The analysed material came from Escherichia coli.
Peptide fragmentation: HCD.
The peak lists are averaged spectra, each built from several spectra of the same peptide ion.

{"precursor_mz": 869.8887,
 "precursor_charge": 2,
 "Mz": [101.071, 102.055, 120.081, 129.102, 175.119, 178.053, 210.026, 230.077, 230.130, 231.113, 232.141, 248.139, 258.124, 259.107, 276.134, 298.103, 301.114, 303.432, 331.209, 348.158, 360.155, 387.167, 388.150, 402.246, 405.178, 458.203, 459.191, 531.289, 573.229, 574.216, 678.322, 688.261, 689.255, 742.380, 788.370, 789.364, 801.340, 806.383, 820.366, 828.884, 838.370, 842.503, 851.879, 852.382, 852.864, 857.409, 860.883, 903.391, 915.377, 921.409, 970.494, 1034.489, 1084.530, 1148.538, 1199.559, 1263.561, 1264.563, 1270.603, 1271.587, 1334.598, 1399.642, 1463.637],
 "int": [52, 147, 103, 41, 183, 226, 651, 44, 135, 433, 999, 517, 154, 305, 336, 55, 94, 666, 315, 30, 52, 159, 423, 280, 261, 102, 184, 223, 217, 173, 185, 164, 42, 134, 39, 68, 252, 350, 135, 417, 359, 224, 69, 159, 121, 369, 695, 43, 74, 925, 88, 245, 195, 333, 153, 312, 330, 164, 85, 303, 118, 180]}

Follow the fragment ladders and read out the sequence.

The neutral mass of the precursor (m/z 869.8887, 2+) is 1737.763 Da.

For the y series, read from the C-terminus and start from water plus a proton (19.018):
y1 175.119: +156.101 = R
y2 232.141: +57.022 = G
y3 331.209: +99.068 = V
y4 402.246: +71.037 = A
y5 531.289: +129.043 = E
y6 678.322: +147.033 = M(+15.99)
y7 806.383: +128.061 = Q
y8 921.409: +115.026 = D
y9 1034.489: +113.080 = L/I
y10 1148.538: +114.049 = N
y11 1263.561: +115.023 = D
y12 1334.598: +71.037 = A
y13 1463.637: +129.039 = E
Delta (MH+ - last y): 275.13 = possibly F + Q, or K + M(+15.99)

b ladder (N-terminus first), start = proton (1.007):
b2 276.134: +275.127 = possibly F + Q, or K + M(+15.99)
b3 405.178: +129.044 = E

Combined: {275.127}EADNLDQM(ox)EAVGR. These steps give only the mass of each gap. Mass does not tell L from I, so L stands for either.

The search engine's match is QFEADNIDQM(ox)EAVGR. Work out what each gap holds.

QF accounts for the 275.127 gap (calc. 275.127).
Total: 1737.763 Da calculated, 1737.763 Da from the precursor.

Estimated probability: 0.99
Peak annotations:
a1+	101.071
Imm-E	102.055
Imm-F	120.081
y1+	175.119
int(DN)	230.077
y2+	232.141
a2+	248.139
b2-H2O+	258.124
b2-NH3+	259.107
b2+	276.134
int(ADN)	301.114
y3+	331.209
int(FEA)	348.158
b3-H2O+	387.167
b3-NH3+	388.150
y4+	402.246
b3+	405.178
b4-H2O+	458.203
b4-NH3+	459.191
y5+	531.289
b5-H2O+	573.229
b5-NH3+	574.216
y6+	678.322
b6-NH3+	688.261
b6-NH3+ isotope	689.255
y7-CH4SO+	742.380
y7-H2O+	788.370
y7-NH3+	789.364
b7-NH3+	801.340
y7+	806.383
y8-CH4SO+	857.409
p-H2O++	860.883
y8-H2O+	903.391
b8-H2O+	915.377
y8+	921.409
y9-CH4SO+	970.494
y9+	1034.489
y10-CH4SO+	1084.530
y10+	1148.538
y11-CH4SO+	1199.559
y11+	1263.561
y11+ isotope	1264.563
y12-CH4SO+	1270.603
y12-CH4SO+ isotope	1271.587
y12+	1334.598
y13-CH4SO+	1399.642
y13+	1463.637